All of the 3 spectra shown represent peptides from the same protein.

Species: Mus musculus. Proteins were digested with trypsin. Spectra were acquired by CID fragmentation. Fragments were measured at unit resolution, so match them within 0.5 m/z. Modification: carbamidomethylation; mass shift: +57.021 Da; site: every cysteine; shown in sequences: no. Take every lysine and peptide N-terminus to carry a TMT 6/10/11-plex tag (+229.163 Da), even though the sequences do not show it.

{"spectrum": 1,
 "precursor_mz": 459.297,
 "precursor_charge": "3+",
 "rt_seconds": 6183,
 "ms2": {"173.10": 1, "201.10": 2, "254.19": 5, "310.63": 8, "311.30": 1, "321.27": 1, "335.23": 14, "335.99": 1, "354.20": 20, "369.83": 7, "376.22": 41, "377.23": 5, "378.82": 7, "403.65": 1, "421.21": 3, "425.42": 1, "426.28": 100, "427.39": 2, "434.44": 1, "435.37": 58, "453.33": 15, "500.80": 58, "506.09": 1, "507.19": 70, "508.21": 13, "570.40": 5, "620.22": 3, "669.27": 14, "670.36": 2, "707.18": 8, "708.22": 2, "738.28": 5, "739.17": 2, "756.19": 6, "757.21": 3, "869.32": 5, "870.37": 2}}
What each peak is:
ion	m/z
y2++	254.19
y3++	310.63
b4++	335.23
y4++	354.20
y1	376.22
y1 iso1	377.23
b5++	378.82
b6-H2O++	426.28
b6++	435.37
precursor-H2O+++	453.33
b7++	500.80
y2	507.19
y2 iso1	508.21
b3	570.40
y3	620.22
b4	669.27
b4 iso1	670.36
y4	707.18
y4 iso1	708.22
b5-H2O	738.28
b5-H2O iso1	739.17
b5	756.19
b5 iso1	757.21
b6	869.32
b6 iso1	870.37
Best match: VQLVSIMK, probability 0.99

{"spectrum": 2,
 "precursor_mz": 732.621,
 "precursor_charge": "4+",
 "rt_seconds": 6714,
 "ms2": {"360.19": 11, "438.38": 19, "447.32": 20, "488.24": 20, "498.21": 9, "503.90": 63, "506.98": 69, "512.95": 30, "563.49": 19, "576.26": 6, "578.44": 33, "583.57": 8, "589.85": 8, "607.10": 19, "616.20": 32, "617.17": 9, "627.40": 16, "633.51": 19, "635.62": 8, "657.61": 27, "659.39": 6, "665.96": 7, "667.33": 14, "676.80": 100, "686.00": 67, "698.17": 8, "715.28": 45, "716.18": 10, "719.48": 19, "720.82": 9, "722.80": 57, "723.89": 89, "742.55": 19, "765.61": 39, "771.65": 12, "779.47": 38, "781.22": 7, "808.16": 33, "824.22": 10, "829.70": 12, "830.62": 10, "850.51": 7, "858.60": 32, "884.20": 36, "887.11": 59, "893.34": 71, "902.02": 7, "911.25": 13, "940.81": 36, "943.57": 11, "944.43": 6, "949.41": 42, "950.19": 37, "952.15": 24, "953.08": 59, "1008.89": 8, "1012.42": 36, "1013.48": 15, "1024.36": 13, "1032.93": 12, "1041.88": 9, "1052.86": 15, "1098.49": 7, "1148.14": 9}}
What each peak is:
ion	m/z
y3	360.19
y4	488.24
y9++	506.98
y10++	563.49
b3	576.26
y5	616.20
y5 iso1	617.17
y12++	657.61
y6-NH3	698.17
y6	715.28
y6 iso1	716.18
y13++	722.80
y14++	779.47
b12++	808.16
b5	824.22
b13++	858.60
y16++	887.11
b14++	902.02
b6	911.25
y17-H2O++	943.57
b15-H2O++	949.41
y18++	1008.89
y9	1012.42
y9 iso1	1013.48
b7	1024.36
y19++	1052.86
Best match: DACFTSLMNTLMTSLPSLVQQQGR, probability 0.99

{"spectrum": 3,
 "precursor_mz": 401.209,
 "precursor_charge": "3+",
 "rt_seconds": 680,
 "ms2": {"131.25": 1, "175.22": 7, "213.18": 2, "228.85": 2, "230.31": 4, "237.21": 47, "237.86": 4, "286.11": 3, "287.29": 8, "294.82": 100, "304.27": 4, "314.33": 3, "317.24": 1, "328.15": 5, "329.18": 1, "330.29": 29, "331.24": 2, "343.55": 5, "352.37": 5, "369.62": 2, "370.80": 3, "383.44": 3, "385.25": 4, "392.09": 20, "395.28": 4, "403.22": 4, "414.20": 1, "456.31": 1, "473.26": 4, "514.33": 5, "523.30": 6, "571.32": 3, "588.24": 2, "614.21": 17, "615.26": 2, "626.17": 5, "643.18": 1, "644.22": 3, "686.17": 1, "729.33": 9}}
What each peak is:
ion	m/z
y1	175.22
y4++	237.21
b1	287.29
y5++	294.82
y6++	352.37
y4	473.26
b8++	514.33
y5	588.24
b4	614.21
b4 iso1	615.26
b5	729.33
Best match: GDPDDAARR, probability 0.99

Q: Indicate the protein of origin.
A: Neurochondrin (Ncdn, Q9Z0E0).

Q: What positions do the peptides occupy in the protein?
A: GDPDDAARR (141-149), VQLVSIMK (362-369), DACFTSLMNTLMTSLPSLVQQQGR (539-562).

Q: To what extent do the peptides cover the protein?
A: They cover 41 of 729 residues (6%).